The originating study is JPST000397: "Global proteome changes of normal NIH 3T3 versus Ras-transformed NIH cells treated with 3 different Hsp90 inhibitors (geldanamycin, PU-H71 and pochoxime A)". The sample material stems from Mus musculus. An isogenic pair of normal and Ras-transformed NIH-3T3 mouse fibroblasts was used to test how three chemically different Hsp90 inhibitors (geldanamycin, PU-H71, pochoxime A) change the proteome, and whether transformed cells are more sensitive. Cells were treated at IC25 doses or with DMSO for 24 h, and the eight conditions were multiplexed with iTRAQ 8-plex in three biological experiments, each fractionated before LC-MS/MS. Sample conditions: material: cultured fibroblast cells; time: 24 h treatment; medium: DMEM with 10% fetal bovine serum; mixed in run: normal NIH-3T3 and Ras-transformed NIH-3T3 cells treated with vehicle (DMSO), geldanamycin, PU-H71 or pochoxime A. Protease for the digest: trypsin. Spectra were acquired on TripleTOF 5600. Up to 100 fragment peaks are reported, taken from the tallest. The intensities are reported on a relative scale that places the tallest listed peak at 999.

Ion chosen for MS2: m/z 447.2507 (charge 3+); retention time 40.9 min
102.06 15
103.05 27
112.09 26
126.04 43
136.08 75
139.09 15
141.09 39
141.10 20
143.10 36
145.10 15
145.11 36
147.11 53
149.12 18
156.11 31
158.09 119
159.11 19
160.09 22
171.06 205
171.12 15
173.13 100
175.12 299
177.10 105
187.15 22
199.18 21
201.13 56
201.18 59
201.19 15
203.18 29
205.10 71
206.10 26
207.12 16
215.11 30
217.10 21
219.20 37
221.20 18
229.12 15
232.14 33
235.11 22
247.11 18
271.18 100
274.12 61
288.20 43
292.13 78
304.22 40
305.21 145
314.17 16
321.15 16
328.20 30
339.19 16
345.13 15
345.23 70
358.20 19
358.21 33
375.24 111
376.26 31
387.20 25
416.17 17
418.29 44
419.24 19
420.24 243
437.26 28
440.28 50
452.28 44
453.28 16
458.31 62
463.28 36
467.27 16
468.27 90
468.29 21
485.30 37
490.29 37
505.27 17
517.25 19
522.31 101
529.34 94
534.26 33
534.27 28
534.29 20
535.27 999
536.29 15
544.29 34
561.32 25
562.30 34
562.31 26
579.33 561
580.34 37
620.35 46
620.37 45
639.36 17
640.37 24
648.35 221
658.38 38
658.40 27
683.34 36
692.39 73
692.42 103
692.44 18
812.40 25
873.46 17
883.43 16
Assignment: [iTRAQ8plex]-DDLLGFSLR
Match probability: 99%
Modified residues: an iTRAQ 8-plex tag on the N-terminus
Precursor error: -11.0 ppm
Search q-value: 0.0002
Species: Mus musculus
Interpreted peaks: 175.12 (y1 +R), 288.20 (y2 +L), 375.24 (y3 +S), 522.31 (y4 +F), 579.33 (y5 +G), 692.42 (y6 +L), 420.24 (b1 +[iTRAQ8plex]-D), 535.27 (b2 +D), 648.35 (b3 +L), 158.09 (y1-17), 271.18 (y2-17), 358.21 (y3-17), 505.27 (y4-17), 561.32 (y5-18), 562.30 (y5-17), 517.25 (b2-18), 620.35 (a3), 171.12 (internal-LG), 173.13 (internal-SL-28), 177.10 (internal-GF-28), 201.13 (internal-SL), 205.10 (internal-GF), 229.12 (internal-DL), 274.12 (internal-GFS-18), 292.13 (internal-GFS), 112.09 (imm. R-17)